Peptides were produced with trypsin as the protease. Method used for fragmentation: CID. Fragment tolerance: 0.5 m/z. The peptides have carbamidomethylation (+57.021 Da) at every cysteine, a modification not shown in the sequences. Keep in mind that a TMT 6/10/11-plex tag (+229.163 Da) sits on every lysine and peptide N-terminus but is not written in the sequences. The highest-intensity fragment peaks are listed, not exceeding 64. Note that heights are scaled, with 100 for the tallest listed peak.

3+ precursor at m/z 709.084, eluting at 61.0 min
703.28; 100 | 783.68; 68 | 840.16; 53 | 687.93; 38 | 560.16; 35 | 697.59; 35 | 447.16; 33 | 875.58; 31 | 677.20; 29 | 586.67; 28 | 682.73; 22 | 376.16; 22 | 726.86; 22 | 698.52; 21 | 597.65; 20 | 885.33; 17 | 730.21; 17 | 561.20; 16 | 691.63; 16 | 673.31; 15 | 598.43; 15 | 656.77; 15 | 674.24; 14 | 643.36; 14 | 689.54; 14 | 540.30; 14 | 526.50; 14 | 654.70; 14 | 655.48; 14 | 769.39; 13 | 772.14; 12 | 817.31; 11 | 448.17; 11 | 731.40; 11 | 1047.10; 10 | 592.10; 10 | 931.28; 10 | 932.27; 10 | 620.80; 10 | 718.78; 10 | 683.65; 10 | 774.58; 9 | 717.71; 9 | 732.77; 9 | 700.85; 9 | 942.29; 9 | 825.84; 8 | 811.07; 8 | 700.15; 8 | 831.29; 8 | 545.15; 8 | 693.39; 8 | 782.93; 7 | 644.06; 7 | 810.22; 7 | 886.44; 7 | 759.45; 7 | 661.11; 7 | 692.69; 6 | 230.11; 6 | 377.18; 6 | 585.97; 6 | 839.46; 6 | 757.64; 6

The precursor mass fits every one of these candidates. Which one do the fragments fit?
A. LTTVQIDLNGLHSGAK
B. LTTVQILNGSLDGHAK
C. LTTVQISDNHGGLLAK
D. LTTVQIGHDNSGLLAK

Result: D, LTTVQIGHDNSGLLAK. The b and y ion matches total 11 for A, 10 for B, 16 for C and 24 for D.

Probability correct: 99%
Identified fragments: y1 at 376.16; y1 iso1 at 377.18; y2 at 447.16; y2 iso1 at 448.17; b8^2 at 540.30; b3 at 545.15; y3 at 560.16; y3 iso1 at 561.20; y9^2 at 592.10; b9^2 at 597.65; y10^2 at 620.80; b4 at 644.06; b10^2 at 654.70; y4 at 673.31; y11^2 at 677.20; parent-H2O^3 at 703.28; b12-H2O^2 at 717.71; b12^2 at 726.86; y5 at 730.21; b5 at 772.14; b13^2 at 783.68; y6 at 817.31; b14^2 at 840.16; b15^2 at 875.58; b6 at 885.33; b6 iso1 at 886.44; y7 at 931.28; b7 at 942.29